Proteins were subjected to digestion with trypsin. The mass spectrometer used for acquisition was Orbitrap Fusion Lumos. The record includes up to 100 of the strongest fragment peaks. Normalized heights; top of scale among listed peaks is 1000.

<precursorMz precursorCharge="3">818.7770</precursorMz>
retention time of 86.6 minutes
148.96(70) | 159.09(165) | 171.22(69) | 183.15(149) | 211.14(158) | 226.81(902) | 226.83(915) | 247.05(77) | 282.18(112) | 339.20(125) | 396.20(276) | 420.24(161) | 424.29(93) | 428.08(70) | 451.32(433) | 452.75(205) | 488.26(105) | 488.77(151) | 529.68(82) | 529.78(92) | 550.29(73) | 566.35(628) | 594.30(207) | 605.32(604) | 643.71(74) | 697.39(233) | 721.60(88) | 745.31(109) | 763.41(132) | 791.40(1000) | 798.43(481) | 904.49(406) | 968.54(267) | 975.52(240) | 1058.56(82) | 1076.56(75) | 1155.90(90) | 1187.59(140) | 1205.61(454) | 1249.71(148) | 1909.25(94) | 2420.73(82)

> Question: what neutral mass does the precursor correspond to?
2453.309 Da, calculated as (m/z − 1.00728) × 3.

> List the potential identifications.
[+304.2071]-DGQWIATEPLAGLTMDK[+304.2071] 99%

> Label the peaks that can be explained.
[(451.32, "y(1)"), (566.35, "y(2)"), (697.39, "y(3)"), (798.43, "y(4)"), (968.54, "y(6)"), (1249.71, "y(9)"), (420.24, "b(1)"), (605.32, "b(3)"), (791.40, "b(4)"), (904.49, "b(5)"), (975.52, "b(6)"), (1076.56, "b(7)"), (1205.61, "b(8)"), (1058.56, "b(7)-H2O"), (1187.59, "b(8)-H2O"), (763.41, "a(4)"), (183.15, "internal PL-CO"), (211.14, "internal PL"), (282.18, "internal PLA"), (339.20, "internal PLAG"), (159.09, "immonium W")]